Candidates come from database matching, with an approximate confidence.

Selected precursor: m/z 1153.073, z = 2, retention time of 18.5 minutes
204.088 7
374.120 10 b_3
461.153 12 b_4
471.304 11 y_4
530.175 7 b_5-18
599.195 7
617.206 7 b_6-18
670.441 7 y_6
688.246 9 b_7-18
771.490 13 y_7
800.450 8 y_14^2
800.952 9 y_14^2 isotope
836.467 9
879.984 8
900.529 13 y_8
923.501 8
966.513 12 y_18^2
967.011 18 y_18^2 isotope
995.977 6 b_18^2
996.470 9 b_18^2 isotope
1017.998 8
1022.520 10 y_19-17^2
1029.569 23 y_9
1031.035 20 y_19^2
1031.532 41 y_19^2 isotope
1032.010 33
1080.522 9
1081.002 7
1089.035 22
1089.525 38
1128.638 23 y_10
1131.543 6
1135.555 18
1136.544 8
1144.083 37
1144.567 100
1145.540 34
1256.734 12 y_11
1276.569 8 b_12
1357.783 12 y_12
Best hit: [Acetyl]-SDESSSANQTKVEETAKRAPK (prob. 0.99)
PTMs: acetylation on the N-terminus | Molecular formula: C93H157N29O39 | Calculated monoisotopic mass: 2304.1193 Da | Bond coverage: 13 of 20 | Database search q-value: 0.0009 | Protein: Nucleolin (LOC103514540, A0A3Q0J3Y4) | Location: 2-22 | Protein's organism: Diaphorina citri | Neutral mass: 2304.131 Da

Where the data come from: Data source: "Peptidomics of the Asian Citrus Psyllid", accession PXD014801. Source organism: Diaphorina citri. The peptides went into the measurement without being digested by a protease. Measurements were performed with Orbitrap Fusion Lumos as the instrument.